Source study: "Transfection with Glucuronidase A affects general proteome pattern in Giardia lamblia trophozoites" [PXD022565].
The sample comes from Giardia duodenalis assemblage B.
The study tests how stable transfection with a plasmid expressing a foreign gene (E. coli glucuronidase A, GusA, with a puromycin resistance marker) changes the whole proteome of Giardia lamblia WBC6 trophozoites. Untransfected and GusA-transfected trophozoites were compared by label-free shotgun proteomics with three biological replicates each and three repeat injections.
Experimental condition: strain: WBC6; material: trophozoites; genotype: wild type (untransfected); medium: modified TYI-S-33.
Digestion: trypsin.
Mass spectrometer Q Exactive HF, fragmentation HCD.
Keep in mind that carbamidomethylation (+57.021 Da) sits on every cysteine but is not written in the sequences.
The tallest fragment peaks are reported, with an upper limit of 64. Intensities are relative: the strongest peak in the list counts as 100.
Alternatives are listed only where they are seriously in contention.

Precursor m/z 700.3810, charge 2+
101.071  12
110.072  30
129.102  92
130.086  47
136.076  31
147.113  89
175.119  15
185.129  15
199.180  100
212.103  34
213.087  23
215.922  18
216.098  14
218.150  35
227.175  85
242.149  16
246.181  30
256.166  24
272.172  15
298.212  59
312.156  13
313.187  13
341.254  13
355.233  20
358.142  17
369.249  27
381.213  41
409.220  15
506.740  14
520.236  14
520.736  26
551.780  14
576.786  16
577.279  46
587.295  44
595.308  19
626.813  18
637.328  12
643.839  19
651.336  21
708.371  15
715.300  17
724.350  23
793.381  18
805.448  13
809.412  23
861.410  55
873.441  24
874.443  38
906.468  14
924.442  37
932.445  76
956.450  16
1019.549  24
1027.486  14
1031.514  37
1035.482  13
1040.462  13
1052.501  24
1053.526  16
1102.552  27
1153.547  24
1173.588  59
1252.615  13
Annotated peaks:
y_1 +K	147.113
y_2 +A	218.150
y_3 +Y	381.213
y_5 +VD	595.308
y_6 +E	724.350
y_7 +H	861.410
y_8 +A	932.445
y_9 +V	1031.514
y_10 +A	1102.552
y_10^2+	551.780
y_11 +A	1173.588
y_11^2+	587.295
y_12^2+ +L	643.839
b_2 +IL	227.175
b_3 +A	298.212
b_4 +A	369.249
b_8	805.448
b_10 +VD	1019.549
y_1-H2O	129.102
y_1-NH3	130.086
a_2	199.180
a_4	341.254
int LA	185.129
int AAV	242.149
int LAA	256.166
int AAVA	313.187
int LAAV	355.233
immonium H	110.072
immonium Y	136.076
Rank 1: ILAAVAHEVDYAK
Confidence: confident, 99%
PTMs: none
Calculated monoisotopic mass: 1398.7507 Da
Precursor error: -2.3 ppm
Share of listed intensity explained: 62%
Backbone bonds with an ion: 11 of 12
Precursor neutral mass: 1398.747 Da
Residues the ladder does not order: V9-D10